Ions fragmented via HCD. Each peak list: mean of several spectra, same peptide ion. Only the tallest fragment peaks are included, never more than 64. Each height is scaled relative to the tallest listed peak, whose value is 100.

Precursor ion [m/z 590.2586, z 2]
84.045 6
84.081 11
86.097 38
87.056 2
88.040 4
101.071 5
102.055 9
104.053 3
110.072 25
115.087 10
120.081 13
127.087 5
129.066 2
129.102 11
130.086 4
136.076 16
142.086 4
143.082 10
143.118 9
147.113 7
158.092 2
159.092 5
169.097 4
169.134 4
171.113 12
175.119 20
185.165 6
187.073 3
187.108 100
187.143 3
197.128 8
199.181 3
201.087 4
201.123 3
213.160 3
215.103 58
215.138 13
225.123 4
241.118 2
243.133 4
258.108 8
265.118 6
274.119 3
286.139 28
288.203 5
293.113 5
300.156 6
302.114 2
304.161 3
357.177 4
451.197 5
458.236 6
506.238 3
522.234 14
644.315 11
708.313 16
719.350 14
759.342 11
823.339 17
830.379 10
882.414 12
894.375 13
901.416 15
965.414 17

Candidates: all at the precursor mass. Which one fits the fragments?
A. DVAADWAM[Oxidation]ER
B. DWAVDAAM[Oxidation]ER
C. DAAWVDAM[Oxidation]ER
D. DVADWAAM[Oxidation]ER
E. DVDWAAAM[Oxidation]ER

Candidate A, DVAADWAM[Oxidation]ER. Matched b and y fragment ions: 11 for A, 6 for B, 6 for C, 8 for D and 6 for E.

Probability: 0.99
Labelled peaks: 187.108 -> a_2, 215.103 -> b_2, 286.139 -> b_3, 175.119 -> y_1, 823.339 -> y_6, 965.414 -> y_8, 708.313 -> y_5, 901.416 -> y_8-CH4SO, 522.234 -> y_4, 894.375 -> y_7, 171.113 -> int VA, 759.342 -> y_6-CH4SO, 644.315 -> y_5-CH4SO, 830.379 -> y_7-CH4SO, 115.087 -> int AA-CO, 143.082 -> int AA, 102.055 -> E immonium, 143.118 -> int VA-CO, 258.108 -> int AAD, 84.045 -> E-H2O immonium, 458.236 -> y_4-CH4SO, 159.092 -> W immonium, 451.197 -> y_3, 357.177 -> b_4, 88.040 -> a_1, 304.161 -> y_2, 274.119 -> int DW-CO, 104.053 -> M immonium, 187.073 -> int AD, 158.092 -> y_1-NH3, 302.114 -> int DW